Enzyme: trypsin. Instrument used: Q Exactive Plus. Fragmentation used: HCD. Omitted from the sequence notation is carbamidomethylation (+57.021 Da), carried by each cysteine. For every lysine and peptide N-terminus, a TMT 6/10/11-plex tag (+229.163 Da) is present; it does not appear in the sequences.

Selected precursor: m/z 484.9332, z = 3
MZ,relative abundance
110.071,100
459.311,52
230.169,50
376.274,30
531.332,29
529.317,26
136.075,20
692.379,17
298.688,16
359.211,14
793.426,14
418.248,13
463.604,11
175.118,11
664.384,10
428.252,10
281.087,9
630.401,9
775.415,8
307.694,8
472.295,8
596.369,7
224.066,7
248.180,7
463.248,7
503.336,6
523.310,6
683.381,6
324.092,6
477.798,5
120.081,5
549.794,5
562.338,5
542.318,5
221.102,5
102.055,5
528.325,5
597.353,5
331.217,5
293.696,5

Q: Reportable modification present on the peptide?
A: Yes, it is modified: oxidation on M7.

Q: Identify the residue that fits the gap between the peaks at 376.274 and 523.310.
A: Gap: 147.036 | Match: methionine (M) with oxidation | Residue mass: 147.035

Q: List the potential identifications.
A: EIGYTHM(ox)K, probability 0.99

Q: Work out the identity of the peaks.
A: 376.274 y1, 523.310 y2, 359.211 b1, 472.295 b2, 529.317 b3, 692.379 b4, 793.426 b5, 459.311 y2-CH4SO, 596.369 y3-CH4SO, 775.415 b5-H2O, 331.217 a1, 664.384 a4, 463.604 parent-CH4SO³⁺, 102.055 immonium E, 110.071 immonium H, 136.075 immonium Y, 230.169 intact tag

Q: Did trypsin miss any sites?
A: No.